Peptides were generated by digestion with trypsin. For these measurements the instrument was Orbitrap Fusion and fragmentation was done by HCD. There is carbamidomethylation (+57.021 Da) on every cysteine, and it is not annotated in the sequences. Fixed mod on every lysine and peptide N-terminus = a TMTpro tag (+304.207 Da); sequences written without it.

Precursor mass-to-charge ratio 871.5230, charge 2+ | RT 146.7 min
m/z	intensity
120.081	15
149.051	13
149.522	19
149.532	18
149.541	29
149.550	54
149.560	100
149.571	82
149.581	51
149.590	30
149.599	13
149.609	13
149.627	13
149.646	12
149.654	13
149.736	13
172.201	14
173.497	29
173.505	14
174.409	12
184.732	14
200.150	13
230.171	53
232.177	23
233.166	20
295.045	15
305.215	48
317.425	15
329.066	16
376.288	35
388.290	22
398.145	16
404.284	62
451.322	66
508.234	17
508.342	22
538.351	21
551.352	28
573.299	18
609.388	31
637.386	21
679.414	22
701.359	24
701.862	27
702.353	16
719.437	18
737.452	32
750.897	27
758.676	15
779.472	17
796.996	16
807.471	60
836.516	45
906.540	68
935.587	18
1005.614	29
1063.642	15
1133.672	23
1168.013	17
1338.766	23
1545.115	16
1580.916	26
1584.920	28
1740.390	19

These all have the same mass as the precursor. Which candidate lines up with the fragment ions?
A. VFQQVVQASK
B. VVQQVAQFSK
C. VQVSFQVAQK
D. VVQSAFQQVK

Answer: A

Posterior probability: 0.99
What each peak is: 906.540 b5, 451.322 y1, 404.284 b1, 807.471 b4, 305.215 tag ion, 836.516 y5, 376.288 a1, 737.452 y4, 609.388 y3, 1005.614 b6, 551.352 b2, 1133.672 b7, 1338.766 y9, 679.414 b3, 538.351 y2, 719.437 y4-H2O, 935.587 y6, 779.472 a4, 120.081 imm. F, 1063.642 y7